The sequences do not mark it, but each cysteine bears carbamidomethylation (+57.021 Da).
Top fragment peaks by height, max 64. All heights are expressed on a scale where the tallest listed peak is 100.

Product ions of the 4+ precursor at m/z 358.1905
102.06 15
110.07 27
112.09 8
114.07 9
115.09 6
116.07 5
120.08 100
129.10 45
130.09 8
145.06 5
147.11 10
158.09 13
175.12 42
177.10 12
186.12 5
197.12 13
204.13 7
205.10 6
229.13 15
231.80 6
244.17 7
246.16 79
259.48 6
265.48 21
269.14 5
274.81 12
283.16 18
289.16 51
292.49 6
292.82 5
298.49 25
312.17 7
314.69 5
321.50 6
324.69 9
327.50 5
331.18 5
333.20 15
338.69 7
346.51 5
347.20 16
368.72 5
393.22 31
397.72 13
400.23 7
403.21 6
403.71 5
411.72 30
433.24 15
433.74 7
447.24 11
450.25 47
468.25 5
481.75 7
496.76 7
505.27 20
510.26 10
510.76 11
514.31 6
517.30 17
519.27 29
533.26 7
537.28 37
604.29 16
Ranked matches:
- RKDRHEASGFAR (confidence 0.99)
Modified residues: none; Chemical formula: C59H96N24O18; Calculated mass: 1428.7334 Da; Error: -0.4 ppm; Explained intensity: 63%; Cleavages seen: 8 of 11; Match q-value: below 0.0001; Protein: Splicing factor 45 (RBM17, Q96I25); Protein positions: 138-149; Precursor neutral mass: 1428.733 Da
Interpreted peaks: 120.08 -> imm F | 246.16 -> y2 | 450.25 -> y4 | 175.12 -> y1 | 537.28 -> y5 | 393.22 -> y3 | 411.72 -> b6^2 | 519.27 -> b9^2 | 110.07 -> imm H | 298.49 -> b7^3 | 347.20 -> b5^2 | 229.13 -> y2-NH3 | 102.06 -> imm E | 197.12 -> y3^2 | 158.09 -> y1-NH3 | 274.81 -> b6^3 | 177.10 -> internal GF-CO | 447.24 -> b7^2 | 510.76 -> b9-NH3^2 | 510.26 -> b9-H2O^2 | 112.09 -> imm R-NH3 | 400.23 -> b3 | 481.75 -> b8-H2O^2 | 338.69 -> b5-NH3^2 | 231.80 -> b5^3 | 205.10 -> internal GF | 403.21 -> b6-NH3^2 | 346.51 -> b9^3 | 269.14 -> y5^2 | 327.50 -> b8^3 | 145.06 -> internal SG

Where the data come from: The sample originates from Homo sapiens. The digest was prepared with trypsin. Acquisition: HCD on Orbitrap Exploris 240.